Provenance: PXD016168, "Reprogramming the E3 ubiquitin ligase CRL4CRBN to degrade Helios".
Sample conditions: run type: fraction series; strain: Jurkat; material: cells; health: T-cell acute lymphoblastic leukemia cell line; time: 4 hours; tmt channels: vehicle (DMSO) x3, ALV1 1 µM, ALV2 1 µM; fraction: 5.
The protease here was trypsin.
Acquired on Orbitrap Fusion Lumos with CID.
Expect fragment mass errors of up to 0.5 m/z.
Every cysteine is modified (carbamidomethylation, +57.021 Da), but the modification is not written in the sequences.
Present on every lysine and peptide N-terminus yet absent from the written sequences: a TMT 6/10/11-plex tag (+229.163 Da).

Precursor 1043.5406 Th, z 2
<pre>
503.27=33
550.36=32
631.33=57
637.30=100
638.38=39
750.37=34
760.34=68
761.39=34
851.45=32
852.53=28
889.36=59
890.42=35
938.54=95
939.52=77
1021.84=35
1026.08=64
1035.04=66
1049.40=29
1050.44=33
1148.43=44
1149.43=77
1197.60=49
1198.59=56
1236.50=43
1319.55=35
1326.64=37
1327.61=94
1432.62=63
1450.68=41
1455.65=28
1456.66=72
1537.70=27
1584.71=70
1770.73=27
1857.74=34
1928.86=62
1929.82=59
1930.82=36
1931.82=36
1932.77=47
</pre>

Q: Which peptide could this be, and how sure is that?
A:
1) SSVQEECVSTISSSK 99%

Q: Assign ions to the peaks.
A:
ion	m/z
b3	503.27
y3	550.36
b4	631.33
y4	637.30
y4+i	638.38
y5	750.37
b5	760.34
b5+i	761.39
y6	851.45
b6	889.36
b6+i	890.42
y7	938.54
b7	1049.40
b8	1148.43
y9	1197.60
b10-NH3	1319.55
y10	1326.64
b11-NH3	1432.62
y11	1455.65

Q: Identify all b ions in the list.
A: b3, b4, b5, b6, b7 and b8.

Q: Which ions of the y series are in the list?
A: y3, y4, y5, y6, y7, y9, y10 and y11.